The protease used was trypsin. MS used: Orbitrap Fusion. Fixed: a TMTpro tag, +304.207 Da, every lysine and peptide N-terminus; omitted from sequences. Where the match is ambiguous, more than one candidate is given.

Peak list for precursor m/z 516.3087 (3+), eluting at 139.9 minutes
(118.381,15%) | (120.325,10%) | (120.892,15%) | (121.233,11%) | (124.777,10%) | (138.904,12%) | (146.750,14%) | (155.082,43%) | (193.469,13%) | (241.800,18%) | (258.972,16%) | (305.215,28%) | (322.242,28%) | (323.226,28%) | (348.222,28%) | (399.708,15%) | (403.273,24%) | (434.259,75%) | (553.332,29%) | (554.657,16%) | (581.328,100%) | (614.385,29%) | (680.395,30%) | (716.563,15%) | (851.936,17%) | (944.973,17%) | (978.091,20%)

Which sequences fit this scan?
EFVPGVKY
Confidence: 0.95
Close rivals: none

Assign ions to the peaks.
305.215 intact tag | 434.259 b1+ | 553.332 a2+ | 581.328 b2+ | 614.385 y2+ | 680.395 b3+